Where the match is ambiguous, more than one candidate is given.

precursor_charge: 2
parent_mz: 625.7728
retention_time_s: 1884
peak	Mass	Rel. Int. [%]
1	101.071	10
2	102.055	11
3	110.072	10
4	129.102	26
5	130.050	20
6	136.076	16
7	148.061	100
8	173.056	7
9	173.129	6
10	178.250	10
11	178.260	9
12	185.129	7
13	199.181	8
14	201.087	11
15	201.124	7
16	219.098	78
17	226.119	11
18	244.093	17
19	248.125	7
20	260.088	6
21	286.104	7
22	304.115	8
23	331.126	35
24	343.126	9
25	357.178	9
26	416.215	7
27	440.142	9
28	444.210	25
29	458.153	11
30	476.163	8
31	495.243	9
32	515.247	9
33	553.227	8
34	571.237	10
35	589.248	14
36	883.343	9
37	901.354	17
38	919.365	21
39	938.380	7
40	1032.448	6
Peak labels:
148.061 → y1
219.098 → y2
173.056 → b2
260.088 → b3
476.163 → b5
589.248 → b6
919.365 → b9
1032.448 → b10
130.050 → y1-18
201.087 → y2-18
343.126 → b4-18
458.153 → b5-18
571.237 → b6-18
901.354 → b9-18
173.129 → internal LS-28
185.129 → internal IA
201.124 → internal LS
244.093 → internal DQ
286.104 → internal DST-18
304.115 → internal DST
331.126 → internal SDQ
357.178 → internal DQI
444.210 → internal LSDQ
101.071 → imm Q
102.055 → imm E
Sequence: GDSTDLSDQIAE (confidence 99%)
Formula: C49H79N13O25
Calculated monoisotopic mass: 1249.5310 Da
Precursor error: +0.0 ppm
Backbone bonds with an ion: 7 of 11
Protein match: Myosin-9 (MYH9, P35579)
Neutral mass: 1249.531 Da

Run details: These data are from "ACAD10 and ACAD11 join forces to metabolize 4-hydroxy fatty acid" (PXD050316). The specimen is from Homo sapiens. Sample details: material: cell lysate affinity pull-down; extract: anti-HA pull-down. Proteolysis was carried out with Glu-C. Mass spectrometer Orbitrap Fusion Lumos, fragmentation HCD.